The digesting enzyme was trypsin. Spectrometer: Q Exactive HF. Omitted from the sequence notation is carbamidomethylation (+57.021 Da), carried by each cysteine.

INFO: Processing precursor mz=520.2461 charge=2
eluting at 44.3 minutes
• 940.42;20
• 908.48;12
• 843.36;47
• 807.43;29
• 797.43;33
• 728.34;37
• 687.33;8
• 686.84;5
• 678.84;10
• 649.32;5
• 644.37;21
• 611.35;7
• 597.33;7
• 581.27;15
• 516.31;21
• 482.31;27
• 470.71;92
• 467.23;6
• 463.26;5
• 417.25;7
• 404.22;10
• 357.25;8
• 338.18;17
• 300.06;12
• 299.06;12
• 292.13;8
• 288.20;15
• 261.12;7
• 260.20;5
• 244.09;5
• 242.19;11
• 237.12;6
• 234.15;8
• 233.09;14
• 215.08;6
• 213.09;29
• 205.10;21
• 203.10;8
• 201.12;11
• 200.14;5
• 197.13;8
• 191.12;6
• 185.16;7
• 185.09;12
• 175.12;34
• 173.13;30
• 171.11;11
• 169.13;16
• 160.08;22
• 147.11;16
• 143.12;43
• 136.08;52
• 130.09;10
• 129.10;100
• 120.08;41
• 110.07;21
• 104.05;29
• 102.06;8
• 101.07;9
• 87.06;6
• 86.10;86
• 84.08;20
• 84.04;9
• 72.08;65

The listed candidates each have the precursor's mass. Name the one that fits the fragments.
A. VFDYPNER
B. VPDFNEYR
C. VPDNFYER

B, peptide VPDFNEYR. Number of matched b and y ions: 3 for A, 9 for B and 7 for C.

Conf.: near certain
Assignments:
ion	m/z
y7++	470.71
immonium V	72.08
immonium Y	136.08
y6	843.36
immonium F	120.08
y5	728.34
y1	175.12
y7	940.42
y2	338.18
a2	169.13
y4	581.27
immonium E-H2O	84.04
immonium E	102.06
b2	197.13
immonium N	87.06
y3	467.23